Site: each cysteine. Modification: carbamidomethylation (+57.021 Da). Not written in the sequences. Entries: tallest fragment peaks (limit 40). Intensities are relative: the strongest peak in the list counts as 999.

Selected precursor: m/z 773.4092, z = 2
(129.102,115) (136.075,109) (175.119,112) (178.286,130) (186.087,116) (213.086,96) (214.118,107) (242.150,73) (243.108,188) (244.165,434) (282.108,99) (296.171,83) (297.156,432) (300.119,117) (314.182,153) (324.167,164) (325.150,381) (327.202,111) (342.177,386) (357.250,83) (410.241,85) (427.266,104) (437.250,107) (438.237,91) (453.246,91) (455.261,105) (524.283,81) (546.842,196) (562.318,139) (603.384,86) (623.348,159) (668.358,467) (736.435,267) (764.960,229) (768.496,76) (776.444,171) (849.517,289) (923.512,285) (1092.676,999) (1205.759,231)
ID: [Gln->pyro-Glu]-QVPDSLFCSLLKR, 90%
PTMs: cyclisation to pyroglutamate on the N-terminus
Theoretical neutral mass: 1544.8021 Da
Precursor error: +1.1 ppm
Bonds covered: 5 of 12
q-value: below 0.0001
Source protein: Tudor domain-containing protein 6 (Tdrd6, P61407)
Position in protein: 199-211
Protein's organism: Mus musculus
Residues the ladder does not order: Q1-V2, P3-D4, S5-L6, C8-K12
Peak identities:
  175.119 y1
  776.444 y6
  923.512 y7
  562.318 y9^2
  668.358 y11^2

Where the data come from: The sample is from Mus musculus. Recorded for this sample: material: chromatoid body from testis; genotype: control (Smg6 floxed, Ngn3-Cre negative); extract: DDX4 immunoprecipitation (chromatoid body isolation). Protease: trypsin. Instrument: LTQ Orbitrap Elite (fragmentation by HCD).